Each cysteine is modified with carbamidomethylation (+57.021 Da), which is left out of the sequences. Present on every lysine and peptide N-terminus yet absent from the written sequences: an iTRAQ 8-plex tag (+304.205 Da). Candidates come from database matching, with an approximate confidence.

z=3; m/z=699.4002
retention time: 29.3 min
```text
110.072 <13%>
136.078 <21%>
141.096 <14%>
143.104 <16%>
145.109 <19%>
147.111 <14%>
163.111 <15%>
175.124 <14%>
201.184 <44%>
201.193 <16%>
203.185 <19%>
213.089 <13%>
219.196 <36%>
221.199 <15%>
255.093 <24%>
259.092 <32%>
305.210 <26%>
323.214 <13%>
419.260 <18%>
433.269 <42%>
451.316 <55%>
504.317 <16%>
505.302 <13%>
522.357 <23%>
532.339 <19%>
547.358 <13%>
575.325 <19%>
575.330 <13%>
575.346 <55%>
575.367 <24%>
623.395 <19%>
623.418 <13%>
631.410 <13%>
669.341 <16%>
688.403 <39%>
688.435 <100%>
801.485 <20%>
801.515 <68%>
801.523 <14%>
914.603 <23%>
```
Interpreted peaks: 451.316 (y_1) | 522.357 (y_2) | 623.395 (y_3) | 433.269 (b_1) | 504.317 (b_2) | 575.346 (b_3) | 688.435 (b_4) | 801.515 (b_5) | 914.603 (b_6) | 547.358 (a_3) | 259.092 (int EE)
Proposed sequence: QAALLLAEETETAK (99%)
Modifications: only the fixed ones | Molecular formula: C78[13C]14H158N22[15N]2O30 | Calculated mass: 2095.1986 Da | Mass error: -9.5 ppm | Bonds covered: 9 of 13 | Protein match: DnaJ homolog subfamily C member (Ahy_B04g069245, A0A444ZC28) | Position in protein: 128-141 | Observed mass: 2095.179 Da

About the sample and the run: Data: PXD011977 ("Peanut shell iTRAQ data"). Organism(s): Arachis hypogaea. Enzyme: trypsin. Analysis was carried out on TripleTOF 5600.